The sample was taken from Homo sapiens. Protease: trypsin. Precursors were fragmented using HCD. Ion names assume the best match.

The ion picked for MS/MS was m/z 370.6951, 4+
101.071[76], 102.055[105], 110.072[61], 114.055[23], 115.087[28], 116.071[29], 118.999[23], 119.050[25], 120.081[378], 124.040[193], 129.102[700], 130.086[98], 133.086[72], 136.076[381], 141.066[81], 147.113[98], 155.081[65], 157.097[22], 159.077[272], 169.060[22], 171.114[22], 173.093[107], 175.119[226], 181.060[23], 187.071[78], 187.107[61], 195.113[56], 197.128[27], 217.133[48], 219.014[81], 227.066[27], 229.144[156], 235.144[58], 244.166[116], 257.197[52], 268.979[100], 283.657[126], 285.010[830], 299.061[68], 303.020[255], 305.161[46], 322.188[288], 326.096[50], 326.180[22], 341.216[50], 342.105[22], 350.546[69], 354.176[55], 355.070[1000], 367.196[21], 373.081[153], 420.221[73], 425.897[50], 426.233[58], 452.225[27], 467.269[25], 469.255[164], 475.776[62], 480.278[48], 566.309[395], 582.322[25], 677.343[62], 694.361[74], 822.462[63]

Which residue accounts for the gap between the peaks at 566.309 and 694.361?
Gap of 128.052 observed, consistent with residue mass 128.059 for glutamine (Q).

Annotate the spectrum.
566.309 = y4 | 120.081 = F immonium | 322.188 = y2 | 159.077 = a2 | 175.119 = y1 | 469.255 = y3 | 283.657 = y4 2+ | 102.055 = E immonium | 187.071 = b2 | 101.071 = Q immonium | 694.361 = y5 | 350.546 = y8 3+ | 822.462 = y6 | 677.343 = y5-NH3 | 475.776 = y7 2+ | 305.161 = y2-NH3 | 452.225 = y3-NH3 | 467.269 = y7-NH3 2+ | 169.060 = b2-H2O

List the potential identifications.
DAEDVKKQPFFR
Match confidence: 0.99

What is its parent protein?
Serine/threonine-protein kinase N1 (PKN1, Q16512), residues 864 to 875.

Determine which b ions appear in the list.
b2.